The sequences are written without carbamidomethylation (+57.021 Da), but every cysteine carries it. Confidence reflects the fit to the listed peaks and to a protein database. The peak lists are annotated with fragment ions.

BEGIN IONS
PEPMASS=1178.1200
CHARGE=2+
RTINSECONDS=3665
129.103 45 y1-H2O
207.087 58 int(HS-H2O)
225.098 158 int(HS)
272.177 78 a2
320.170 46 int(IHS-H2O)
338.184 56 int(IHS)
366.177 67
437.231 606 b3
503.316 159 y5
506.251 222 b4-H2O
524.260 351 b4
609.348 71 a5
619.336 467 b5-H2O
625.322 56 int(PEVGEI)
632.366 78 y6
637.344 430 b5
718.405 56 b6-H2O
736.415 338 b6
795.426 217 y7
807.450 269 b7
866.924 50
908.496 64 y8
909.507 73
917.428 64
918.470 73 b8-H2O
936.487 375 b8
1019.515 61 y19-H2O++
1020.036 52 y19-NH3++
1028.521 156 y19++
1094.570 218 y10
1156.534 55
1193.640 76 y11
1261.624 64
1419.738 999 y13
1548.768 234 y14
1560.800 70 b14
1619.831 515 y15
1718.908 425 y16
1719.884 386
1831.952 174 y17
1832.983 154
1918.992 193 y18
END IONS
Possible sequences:
1. WIHSIVAEPEVGEIYEGTVVK, probability 0.99
Mods: none
Cleavages seen: 13 of 20
From protein: Polyribonucleotide nucleotidyltransferase (pnp, Q57A96)
Precursor neutral mass: 2354.225 Da

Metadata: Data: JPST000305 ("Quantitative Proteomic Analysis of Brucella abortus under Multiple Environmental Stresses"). Organism(s): Brucella abortus. Experimental condition: strain: 104-M; material: cells. Digestion was done with trypsin. The experiment used Q Exactive as its mass spectrometer.